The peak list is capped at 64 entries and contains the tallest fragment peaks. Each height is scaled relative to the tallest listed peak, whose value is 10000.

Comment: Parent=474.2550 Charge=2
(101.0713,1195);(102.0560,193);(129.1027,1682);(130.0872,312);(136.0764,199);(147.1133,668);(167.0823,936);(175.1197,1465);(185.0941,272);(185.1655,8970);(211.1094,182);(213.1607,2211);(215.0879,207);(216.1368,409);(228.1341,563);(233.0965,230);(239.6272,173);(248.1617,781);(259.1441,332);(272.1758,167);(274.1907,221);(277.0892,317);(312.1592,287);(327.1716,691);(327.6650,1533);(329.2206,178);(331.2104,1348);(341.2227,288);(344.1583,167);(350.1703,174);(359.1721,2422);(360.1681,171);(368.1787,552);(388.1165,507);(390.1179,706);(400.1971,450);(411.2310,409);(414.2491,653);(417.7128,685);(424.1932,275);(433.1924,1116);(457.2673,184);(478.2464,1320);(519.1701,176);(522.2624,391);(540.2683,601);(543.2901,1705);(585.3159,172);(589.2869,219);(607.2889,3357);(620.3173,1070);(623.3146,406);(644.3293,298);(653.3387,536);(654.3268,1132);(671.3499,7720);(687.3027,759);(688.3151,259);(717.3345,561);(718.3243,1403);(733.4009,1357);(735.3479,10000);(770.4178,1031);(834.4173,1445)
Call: LVQEM[Oxidation]GVR
Match confidence: 0.99
PTMs: oxidation on M5
Explained intensity: 71%
Bond coverage: 7 of 7
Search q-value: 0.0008
Measured neutral mass: 946.495 Da
Order not shown by the fragments: none
Labelled peaks: 101.0713 is imm. Q; 102.0560 is imm. E; 175.1197 is y1; 185.1655 is a2; 213.1607 is b2; 228.1341 is VQ internal; 239.6272 is y4++; 274.1907 is y2; 277.0892 is EM[Oxidation] internal; 331.2104 is y3; 341.2227 is b3; 359.1721 is y6-H2O++; 368.1787 is y6++; 414.2491 is y4-CH4SO; 417.7128 is y7++; 478.2464 is y4; 543.2901 is y5-CH4SO; 607.2889 is y5; 671.3499 is y6-CH4SO; 717.3345 is y6-H2O; 718.3243 is y6-NH3; 735.3479 is y6; 770.4178 is y7-CH4SO; 834.4173 is y7

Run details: Species sampled: Desulfofundulus sp. TPOSR. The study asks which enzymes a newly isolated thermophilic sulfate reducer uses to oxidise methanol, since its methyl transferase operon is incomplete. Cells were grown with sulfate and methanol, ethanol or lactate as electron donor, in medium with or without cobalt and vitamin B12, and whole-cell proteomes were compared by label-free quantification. Experimental condition: strain: TPOSR (DSM 110707); genome: GCF_011393055.1; material: cells; treatment: lactate (20 mM) as electron donor; time: mid-exponential phase. The digesting enzyme was trypsin. Acquired on Orbitrap Exploris 480 with HCD.